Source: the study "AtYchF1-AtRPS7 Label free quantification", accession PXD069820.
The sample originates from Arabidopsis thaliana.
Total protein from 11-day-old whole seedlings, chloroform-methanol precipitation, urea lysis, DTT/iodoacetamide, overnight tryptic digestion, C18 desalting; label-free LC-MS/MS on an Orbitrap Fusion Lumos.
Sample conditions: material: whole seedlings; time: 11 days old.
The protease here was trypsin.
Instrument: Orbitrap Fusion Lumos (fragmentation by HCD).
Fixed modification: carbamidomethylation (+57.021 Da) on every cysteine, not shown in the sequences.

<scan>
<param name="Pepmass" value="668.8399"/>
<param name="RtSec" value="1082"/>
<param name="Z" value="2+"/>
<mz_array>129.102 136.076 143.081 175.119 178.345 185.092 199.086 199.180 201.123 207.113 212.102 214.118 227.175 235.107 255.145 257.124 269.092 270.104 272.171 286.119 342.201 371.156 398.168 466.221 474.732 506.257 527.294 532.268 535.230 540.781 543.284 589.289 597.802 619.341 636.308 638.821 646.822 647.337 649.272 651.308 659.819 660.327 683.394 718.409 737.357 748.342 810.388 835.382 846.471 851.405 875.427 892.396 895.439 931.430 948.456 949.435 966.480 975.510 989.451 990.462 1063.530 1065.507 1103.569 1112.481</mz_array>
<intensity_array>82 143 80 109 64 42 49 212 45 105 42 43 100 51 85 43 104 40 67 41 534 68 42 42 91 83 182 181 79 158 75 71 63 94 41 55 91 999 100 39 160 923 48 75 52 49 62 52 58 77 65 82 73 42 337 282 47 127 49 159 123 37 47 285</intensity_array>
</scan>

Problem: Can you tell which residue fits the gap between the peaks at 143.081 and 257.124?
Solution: Gap 114.043: asparagine (N), residue mass 114.043.

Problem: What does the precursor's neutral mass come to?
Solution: The m/z less the proton mass (1.00728), all multiplied by 2, is 1335.665 Da.

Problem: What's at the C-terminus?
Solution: R = arginine.

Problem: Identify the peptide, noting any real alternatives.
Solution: [+43.0058]-VNPANDRPSAPR [0.85]

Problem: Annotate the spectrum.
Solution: b1 at 143.081 | y1 at 175.119 | y2-NH3 at 255.145 | b2 at 257.124 | y2 at 272.171 | y6++ at 342.201 | int(PAND) at 398.168 | y5 at 527.294 | y10-NH3++ at 532.268 | y10++ at 540.781 | y11-NH3++ at 589.289 | y11++ at 597.802 | precursor-NH3++ at 660.327 | y6 at 683.394 | b7 at 810.388 | y8-NH3 at 895.439 | y9-NH3 at 966.480 | y10-NH3 at 1063.530 | b10 at 1065.507

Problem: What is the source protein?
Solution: Glycine-rich RNA-binding protein 2, mitochondrial (RBG2, Q9SVM8), residues 108 to 119 (other genes whose proteins hold it: 2).

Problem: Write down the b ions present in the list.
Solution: b1, b2, b7 and b10.

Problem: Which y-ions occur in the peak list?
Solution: y1, y2, y5, y6, y10 and y11.

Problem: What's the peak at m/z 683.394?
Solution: The m/z 683.394 peak is y6, meaning the last 6 residues (RPSAPR), charge 1+.